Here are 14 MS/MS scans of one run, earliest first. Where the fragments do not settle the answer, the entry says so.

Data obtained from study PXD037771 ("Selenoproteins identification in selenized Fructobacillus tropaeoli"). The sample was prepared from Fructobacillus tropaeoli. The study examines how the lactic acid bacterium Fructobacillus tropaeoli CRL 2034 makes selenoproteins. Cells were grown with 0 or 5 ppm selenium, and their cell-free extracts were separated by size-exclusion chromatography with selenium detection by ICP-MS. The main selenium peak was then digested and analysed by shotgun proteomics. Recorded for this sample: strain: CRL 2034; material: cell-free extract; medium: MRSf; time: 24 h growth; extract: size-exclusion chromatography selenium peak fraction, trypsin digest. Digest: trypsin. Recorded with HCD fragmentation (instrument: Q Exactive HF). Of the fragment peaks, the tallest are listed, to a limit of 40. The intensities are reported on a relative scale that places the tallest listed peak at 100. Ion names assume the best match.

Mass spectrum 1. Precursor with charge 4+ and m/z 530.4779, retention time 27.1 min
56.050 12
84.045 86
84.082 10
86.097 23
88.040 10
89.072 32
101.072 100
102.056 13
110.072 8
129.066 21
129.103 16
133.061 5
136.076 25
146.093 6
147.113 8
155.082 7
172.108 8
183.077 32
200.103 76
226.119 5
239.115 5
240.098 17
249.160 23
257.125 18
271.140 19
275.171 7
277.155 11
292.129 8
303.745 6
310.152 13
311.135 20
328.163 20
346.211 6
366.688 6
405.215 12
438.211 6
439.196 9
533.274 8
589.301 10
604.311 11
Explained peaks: {"immonium E-H2O": 84.045, "immonium K-NH3": 84.082, "a1": 88.040, "immonium Q": 101.072, "immonium E": 102.056, "immonium H": 110.072, "y1-H2O": 129.103, "y1": 147.113, "b2-H2O": 226.119, "y2": 275.171, "y3": 346.211, "y5": 589.301}
Candidates:
- DKDM[+15.9949]TEDQVHDAEDQAQK (0.60)
Precursor neutral mass: 2117.882 Da

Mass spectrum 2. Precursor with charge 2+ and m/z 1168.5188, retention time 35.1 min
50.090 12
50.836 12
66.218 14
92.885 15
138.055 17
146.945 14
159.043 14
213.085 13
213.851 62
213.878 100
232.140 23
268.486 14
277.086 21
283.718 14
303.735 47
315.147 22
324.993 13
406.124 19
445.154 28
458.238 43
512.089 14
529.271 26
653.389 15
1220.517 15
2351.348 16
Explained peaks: {"y2": 232.140, "b2": 315.147, "b3-NH3": 445.154, "y4": 458.238, "y5": 529.271}
Candidates:
- QWM[+15.9949]EEVKNPNDQYEAPEGR (0.60)
Precursor neutral mass: 2335.023 Da

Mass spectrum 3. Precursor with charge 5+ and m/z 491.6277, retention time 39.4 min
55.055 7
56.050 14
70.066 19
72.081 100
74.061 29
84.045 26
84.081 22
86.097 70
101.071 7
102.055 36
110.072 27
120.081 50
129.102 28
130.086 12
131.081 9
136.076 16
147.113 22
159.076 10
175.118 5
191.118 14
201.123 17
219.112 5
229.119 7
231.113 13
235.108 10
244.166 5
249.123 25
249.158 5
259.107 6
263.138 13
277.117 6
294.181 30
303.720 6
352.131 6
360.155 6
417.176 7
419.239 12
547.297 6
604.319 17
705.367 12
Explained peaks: {"immonium V": 72.081, "y1^2+": 74.061, "immonium E-H2O": 84.045, "immonium K-NH3": 84.081, "immonium Q": 101.071, "immonium E": 102.055, "immonium H": 110.072, "immonium F": 120.081, "y1-H2O": 129.102, "y1-NH3": 130.086, "y1": 147.113, "y2": 294.181, "b3": 352.131, "b4-CH4SO": 417.176}
Candidates:
- M[+15.9949]GFEVEAAHHEVAAGQHEVDFK (0.60)
Precursor neutral mass: 2453.102 Da

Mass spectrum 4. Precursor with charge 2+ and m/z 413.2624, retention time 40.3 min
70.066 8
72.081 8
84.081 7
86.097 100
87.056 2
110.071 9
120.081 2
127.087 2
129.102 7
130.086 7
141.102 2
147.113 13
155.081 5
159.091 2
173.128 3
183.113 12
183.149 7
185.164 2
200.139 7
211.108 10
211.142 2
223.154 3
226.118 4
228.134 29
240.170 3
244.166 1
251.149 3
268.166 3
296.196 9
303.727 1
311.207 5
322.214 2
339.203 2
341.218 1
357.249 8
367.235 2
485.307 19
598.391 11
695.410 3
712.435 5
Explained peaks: {"immonium P": 70.066, "immonium K-NH3": 84.081, "immonium L/I": 86.097, "immonium N": 87.056, "int(GP-CO)": 127.087, "y1-H2O": 129.102, "y1-NH3": 130.086, "y1": 147.113, "int(GP)": 155.081, "int(PI-CO)": 183.149, "a2": 200.139, "b2-NH3": 211.108, "int(PI)": 211.142, "int(AGP)": 226.118, "b2": 228.134, "int(GPI)": 268.166, "int(IAGP)": 339.203, "b3": 341.218, "y3": 357.249, "y5": 485.307, "y6": 598.391, "y7-NH3": 695.410, "y7": 712.435}
Candidates:
- LNIAGPIK (0.90)
Modifications: none | Calculated monoisotopic mass: 824.5120 Da | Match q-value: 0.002 | Precursor neutral mass: 824.510 Da | Order not shown by the fragments: A4-G5, P6-I7

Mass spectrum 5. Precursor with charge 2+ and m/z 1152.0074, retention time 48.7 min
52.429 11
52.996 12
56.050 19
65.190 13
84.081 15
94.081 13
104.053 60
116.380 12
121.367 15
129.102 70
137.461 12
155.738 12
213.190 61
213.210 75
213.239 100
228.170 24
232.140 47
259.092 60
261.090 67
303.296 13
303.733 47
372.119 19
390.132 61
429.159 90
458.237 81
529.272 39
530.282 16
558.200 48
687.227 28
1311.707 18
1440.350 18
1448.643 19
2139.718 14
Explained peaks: {"immonium K-NH3": 84.081, "immonium M": 104.053, "y2": 232.140, "int(MEE-H2O)": 372.119, "int(MEE)": 390.132, "b3": 429.159, "y4": 458.237, "y5": 529.272, "b4": 558.200}
Candidates:
- [-17.0265]-QWMEEVKNPNDQYEAPEGR (0.90)
Modifications: cyclisation to pyroglutamate on the N-terminus | Calculated monoisotopic mass: 2301.9961 Da | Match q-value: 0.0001 | Precursor neutral mass: 2302.000 Da | Order not shown by the fragments: Q1-M3, E5-E14, P16-E17, G18-R19

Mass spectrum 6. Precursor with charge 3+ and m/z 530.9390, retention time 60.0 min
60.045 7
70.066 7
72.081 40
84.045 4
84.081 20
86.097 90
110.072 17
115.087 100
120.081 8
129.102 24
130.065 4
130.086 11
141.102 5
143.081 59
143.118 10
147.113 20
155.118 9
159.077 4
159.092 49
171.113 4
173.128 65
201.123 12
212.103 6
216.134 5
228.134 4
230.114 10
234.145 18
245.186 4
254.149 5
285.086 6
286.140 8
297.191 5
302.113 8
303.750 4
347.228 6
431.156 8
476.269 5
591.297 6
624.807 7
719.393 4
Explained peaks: -
Candidates: unassigned
Precursor neutral mass: 1589.795 Da

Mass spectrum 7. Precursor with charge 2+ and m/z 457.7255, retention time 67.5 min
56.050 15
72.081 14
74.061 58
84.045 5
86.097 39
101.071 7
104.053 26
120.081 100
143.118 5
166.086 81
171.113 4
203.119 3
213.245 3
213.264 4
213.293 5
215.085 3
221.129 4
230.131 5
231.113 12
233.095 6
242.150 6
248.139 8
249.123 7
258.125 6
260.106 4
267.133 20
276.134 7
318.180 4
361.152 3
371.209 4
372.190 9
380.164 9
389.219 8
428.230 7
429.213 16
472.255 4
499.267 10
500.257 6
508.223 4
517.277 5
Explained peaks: {"immonium T": 74.061, "immonium Q-NH3": 84.045, "immonium L/I": 86.097, "a1": 101.071, "immonium M": 104.053, "immonium F": 120.081, "int(LG-CO)": 143.118, "y1": 166.086, "int(LG)": 171.113, "int(MT-H2O)": 215.085, "int(MT)": 233.095, "int(LGA)": 242.150, "a2": 248.139, "y2-H2O": 249.123, "b2-H2O": 258.125, "int(GAM)": 260.106, "y2": 267.133, "b2": 276.134, "int(FLG)": 318.180, "int(GAMT)": 361.152, "b3-H2O": 371.209, "b3-NH3": 372.190, "y3-H2O": 380.164, "b3": 389.219, "b4-H2O": 428.230, "b4-NH3": 429.213, "b5-H2O": 499.267, "y5-H2O": 508.223, "b5": 517.277}
Candidates:
- QFLGAMTF (0.85)
Modifications: none | Calculated monoisotopic mass: 913.4368 Da | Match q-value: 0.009 | Precursor neutral mass: 913.436 Da | Order not shown by the fragments: Q1-F2, G4-A5

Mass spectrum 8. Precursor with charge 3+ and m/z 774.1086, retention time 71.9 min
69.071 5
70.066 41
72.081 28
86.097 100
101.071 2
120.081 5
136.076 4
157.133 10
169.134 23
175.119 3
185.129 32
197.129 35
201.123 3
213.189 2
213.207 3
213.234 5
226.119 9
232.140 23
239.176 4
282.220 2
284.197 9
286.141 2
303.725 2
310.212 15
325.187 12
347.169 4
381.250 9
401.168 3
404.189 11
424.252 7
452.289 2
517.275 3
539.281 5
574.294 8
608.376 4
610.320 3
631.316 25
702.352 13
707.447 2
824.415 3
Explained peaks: -
Candidates: no peptide assigned
Precursor neutral mass: 2319.304 Da

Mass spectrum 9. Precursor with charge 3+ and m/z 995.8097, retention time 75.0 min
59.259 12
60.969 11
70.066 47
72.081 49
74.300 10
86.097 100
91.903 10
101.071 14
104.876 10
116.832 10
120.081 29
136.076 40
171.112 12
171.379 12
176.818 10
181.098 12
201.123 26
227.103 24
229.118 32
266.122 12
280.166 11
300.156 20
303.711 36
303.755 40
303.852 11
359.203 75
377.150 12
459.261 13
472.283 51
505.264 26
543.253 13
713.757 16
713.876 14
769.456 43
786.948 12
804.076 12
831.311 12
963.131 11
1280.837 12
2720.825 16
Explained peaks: {"immonium P": 70.066, "immonium V": 72.081, "immonium L/I": 86.097, "immonium Q": 101.071, "immonium F": 120.081, "immonium Y": 136.076, "a2": 201.123, "int(EP)": 227.103, "b2": 229.118, "b3": 300.156, "y3": 359.203, "y4": 472.283, "y7": 769.456}
Candidates:
- DLAQDTVEM[+15.9949]VLNFDDTTYEPTVLPSR (0.60)
Precursor neutral mass: 2984.407 Da

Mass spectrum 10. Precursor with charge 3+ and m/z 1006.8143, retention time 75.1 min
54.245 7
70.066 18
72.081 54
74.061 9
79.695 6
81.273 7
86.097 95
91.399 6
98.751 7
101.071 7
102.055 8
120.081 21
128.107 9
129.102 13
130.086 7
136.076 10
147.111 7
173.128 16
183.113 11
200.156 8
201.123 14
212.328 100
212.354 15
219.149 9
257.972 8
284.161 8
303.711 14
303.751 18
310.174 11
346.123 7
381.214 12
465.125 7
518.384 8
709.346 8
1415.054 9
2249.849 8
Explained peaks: {"immonium V": 72.081, "y1^2+": 74.061, "immonium L/I": 86.097, "immonium E": 102.055, "immonium F": 120.081, "y1-H2O": 129.102, "y1-NH3": 130.086, "immonium Y": 136.076, "y1": 147.111, "a2": 173.128, "b2-H2O": 183.113, "b2": 201.123, "y2": 310.174, "int(TED)": 346.123, "y3": 381.214, "y6": 709.346}
Candidates:
- VTEDLENMHFNTAISTLM[+15.9949]VFVNDAYK (0.45)
- VTEDLENM[+15.9949]HFNTAISTLMVFVNDAYK (0.15)
Same sequence; the site is what is uncertain.
Precursor neutral mass: 3017.421 Da

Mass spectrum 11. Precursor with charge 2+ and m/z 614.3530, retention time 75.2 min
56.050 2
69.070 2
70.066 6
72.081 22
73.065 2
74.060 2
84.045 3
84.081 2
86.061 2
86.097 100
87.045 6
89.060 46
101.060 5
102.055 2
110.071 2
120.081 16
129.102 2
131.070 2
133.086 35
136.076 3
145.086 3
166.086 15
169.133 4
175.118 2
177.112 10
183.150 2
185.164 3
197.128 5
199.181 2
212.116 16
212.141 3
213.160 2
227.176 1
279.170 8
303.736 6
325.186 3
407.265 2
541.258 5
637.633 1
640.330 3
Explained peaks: -
Candidates: none found
Precursor neutral mass: 1226.691 Da

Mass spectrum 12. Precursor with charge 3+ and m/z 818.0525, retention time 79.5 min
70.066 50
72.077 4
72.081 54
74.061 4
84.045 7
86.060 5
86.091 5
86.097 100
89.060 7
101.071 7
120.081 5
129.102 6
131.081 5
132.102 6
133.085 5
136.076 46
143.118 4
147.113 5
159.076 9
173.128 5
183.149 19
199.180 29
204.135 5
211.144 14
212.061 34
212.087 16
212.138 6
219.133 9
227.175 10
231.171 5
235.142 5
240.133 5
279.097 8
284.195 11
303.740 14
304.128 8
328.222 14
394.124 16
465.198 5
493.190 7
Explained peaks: -
Candidates: no reliable match
Precursor neutral mass: 2451.136 Da

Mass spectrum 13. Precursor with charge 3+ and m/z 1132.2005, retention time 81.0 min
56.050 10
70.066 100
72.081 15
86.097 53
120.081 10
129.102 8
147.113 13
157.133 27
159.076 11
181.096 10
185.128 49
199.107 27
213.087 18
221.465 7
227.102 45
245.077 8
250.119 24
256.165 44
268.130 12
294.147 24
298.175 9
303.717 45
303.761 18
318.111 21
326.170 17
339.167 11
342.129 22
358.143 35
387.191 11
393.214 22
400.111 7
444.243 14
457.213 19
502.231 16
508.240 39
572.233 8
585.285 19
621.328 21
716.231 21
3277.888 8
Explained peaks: {"immonium P": 70.066, "immonium V": 72.081, "immonium L/I": 86.097, "immonium F": 120.081, "y1-H2O": 129.102, "y1": 147.113, "a2": 157.133, "int(SA)": 159.076, "int(PT-H2O)": 181.096, "b2": 185.128, "int(PT)": 199.107, "int(DP)": 213.087, "int(EP)": 227.102, "int(DE)": 245.077, "b3": 256.165, "y2": 294.147, "int(AMD)": 318.111, "int(PDI)": 326.170, "int(DEP)": 342.129, "int(PEM)": 358.143, "y3": 393.214, "y4-CH4SO": 444.243, "int(PDIM)": 457.213, "b5": 502.231, "y4": 508.240, "int(PTSALD)": 585.285, "y5": 621.328}
Candidates:
- ALAMDPDIMLFDEPTSALDPEMVGDVLDVM[+15.9949]K (0.90)
Modifications: oxidation on M30 | Calculated monoisotopic mass: 3393.5740 Da | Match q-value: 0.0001 | Precursor neutral mass: 3393.580 Da | Order not shown by the fragments: A1-L2, M4-D5, P6-V26

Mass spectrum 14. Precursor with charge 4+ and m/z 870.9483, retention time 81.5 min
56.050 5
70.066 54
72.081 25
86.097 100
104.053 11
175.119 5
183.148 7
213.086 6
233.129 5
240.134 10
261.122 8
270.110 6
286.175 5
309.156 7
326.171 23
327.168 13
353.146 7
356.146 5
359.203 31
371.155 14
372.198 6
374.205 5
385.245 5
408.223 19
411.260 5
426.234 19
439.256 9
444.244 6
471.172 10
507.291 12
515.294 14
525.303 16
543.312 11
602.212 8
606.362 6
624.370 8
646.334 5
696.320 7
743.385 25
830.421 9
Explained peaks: {"immonium P": 70.066, "immonium V": 72.081, "immonium L/I": 86.097, "immonium M": 104.053, "y1": 175.119, "int(PD)": 213.086, "int(PY-CO)": 233.129, "b3-H2O": 240.134, "int(PY)": 261.122, "int(PDG)": 270.110, "int(VSV)": 286.175, "int(VPE)": 326.171, "b4-H2O": 327.168, "int(PEE)": 356.146, "y3": 359.203, "int(PDGT)": 371.155, "y7^2+": 372.198, "int(PYL)": 374.205, "int(VSVV)": 385.245, "int(LLSP)": 411.260, "b5-H2O": 426.234, "int(PIDI)": 439.256, "b5": 444.244, "int(PEED)": 471.172, "y5": 515.294, "b6-H2O": 525.303, "b6": 543.312, "int(PEEDM)": 602.212, "b7-H2O": 624.370, "y6": 646.334, "y7": 743.385, "y8": 830.421}
Candidates:
- GTVSVVVPEEDMPYLPDGTPIDILLSPMGVPSR (0.90)
Modifications: none | Calculated monoisotopic mass: 3479.7568 Da | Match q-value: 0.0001 | Precursor neutral mass: 3479.764 Da | Order not shown by the fragments: G1-V5, V7-L25, G29-V30, P31-S32